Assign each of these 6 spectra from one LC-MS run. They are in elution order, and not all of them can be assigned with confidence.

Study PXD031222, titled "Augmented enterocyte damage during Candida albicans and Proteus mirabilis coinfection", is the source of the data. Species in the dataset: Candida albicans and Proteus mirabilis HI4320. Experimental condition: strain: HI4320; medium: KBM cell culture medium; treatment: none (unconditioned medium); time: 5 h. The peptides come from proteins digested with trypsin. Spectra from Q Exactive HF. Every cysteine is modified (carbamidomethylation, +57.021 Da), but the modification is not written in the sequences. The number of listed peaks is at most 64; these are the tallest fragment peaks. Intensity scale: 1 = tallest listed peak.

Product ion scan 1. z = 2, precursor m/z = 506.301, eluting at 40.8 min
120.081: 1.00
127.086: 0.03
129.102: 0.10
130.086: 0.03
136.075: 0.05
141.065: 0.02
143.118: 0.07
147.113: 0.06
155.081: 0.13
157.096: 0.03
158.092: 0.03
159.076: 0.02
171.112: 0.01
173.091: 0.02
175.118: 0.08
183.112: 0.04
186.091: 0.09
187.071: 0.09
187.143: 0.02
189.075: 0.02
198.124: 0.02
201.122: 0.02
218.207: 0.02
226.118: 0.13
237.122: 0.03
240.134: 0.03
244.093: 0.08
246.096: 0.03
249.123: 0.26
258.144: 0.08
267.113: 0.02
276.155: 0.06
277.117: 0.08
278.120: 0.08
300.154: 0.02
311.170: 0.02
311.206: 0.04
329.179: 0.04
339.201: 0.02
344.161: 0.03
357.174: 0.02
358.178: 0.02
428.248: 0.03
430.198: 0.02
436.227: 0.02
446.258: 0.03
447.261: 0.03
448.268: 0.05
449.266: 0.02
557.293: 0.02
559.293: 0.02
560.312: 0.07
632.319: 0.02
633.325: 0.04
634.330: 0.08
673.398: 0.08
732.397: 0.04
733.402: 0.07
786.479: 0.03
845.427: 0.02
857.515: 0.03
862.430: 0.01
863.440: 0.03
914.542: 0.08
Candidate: unknown

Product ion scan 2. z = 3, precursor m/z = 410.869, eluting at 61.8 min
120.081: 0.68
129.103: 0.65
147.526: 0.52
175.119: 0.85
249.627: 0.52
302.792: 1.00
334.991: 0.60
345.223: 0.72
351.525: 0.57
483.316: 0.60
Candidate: KYGM[Oxidation]TPSQFR
Estimated probability: 0.50
Explained peaks:
immonium F: 120.081
y1: 175.119

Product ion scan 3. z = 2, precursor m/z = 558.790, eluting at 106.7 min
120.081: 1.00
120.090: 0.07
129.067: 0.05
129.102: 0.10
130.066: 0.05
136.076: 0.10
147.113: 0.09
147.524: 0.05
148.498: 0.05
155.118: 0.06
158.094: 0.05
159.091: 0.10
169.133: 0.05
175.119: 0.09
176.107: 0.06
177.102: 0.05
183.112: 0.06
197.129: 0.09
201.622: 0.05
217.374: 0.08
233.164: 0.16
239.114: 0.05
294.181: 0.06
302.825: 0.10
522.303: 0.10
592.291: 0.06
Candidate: unidentified

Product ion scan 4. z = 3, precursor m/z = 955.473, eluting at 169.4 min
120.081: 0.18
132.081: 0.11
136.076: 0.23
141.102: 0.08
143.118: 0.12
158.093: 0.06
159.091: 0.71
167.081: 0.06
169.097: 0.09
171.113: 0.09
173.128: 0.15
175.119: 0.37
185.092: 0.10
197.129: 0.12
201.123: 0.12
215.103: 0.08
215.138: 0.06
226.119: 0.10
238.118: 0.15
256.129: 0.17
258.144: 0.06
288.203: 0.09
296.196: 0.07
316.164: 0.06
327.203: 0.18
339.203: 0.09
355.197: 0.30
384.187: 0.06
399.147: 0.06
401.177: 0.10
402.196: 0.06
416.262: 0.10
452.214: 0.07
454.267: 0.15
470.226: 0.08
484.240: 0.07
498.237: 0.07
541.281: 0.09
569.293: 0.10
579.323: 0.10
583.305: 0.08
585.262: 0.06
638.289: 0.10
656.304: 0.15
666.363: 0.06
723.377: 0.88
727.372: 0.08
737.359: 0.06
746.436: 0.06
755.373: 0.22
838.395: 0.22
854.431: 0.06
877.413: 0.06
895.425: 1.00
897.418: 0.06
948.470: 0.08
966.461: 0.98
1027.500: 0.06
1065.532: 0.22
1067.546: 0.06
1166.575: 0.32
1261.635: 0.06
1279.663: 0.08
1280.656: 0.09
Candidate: none found

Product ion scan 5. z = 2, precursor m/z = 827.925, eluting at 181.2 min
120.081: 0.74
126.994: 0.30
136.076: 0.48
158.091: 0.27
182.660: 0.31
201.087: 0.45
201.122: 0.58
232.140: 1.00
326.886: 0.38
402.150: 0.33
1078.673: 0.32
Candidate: VTLSSVTTERSFDGR
Estimated probability: 0.60
Explained peaks:
immonium F: 120.081
y1-NH3: 158.091
b2: 201.122
y2: 232.140

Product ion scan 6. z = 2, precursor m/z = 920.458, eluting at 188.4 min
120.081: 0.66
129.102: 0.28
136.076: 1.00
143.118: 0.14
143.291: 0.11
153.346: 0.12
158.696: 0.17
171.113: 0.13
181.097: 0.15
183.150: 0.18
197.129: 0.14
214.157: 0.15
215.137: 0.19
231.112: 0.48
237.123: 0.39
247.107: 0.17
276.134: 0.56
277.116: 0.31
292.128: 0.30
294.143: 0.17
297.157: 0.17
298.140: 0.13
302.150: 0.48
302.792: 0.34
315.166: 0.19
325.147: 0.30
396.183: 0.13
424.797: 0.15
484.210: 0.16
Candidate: not identified